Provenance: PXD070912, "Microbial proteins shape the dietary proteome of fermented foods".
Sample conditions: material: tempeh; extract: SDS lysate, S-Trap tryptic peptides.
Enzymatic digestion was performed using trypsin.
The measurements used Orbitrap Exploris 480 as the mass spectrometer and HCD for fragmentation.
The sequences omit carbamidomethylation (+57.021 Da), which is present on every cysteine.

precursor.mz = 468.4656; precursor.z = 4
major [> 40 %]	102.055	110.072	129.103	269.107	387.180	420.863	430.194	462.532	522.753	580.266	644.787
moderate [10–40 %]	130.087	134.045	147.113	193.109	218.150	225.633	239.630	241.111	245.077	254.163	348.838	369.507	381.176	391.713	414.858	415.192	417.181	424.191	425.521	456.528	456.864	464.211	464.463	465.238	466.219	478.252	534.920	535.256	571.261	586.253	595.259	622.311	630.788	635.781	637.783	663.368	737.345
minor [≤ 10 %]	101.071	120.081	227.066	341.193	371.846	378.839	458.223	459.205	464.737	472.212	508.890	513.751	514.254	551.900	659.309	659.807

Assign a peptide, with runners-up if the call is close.
HMPSTKEEGHDFQEAK (prob. 99%)

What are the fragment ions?
101.071 is Imm-Q; 102.055 is Imm-E; 110.072 is Imm-H; 120.081 is Imm-F; 129.103 is y1-H2O; 130.087 is y1-NH3; 147.113 is y1; 218.150 is y2; 241.111 is a2; 269.107 is b2; 378.839 is b10+++; 417.181 is b11+++; 458.223 is y4-NH3; 464.211 is precursor-NH3++++; 464.463 is precursor-NH3++++ isotope; 466.219 is y8++; 508.890 is b13+++; 534.920 is y14+++; 535.256 is y14+++ isotope; 551.900 is b14+++; 586.253 is y10-H2O++; 595.259 is y10++; 659.309 is y11++; 659.807 is y11++ isotope; 737.345 is y6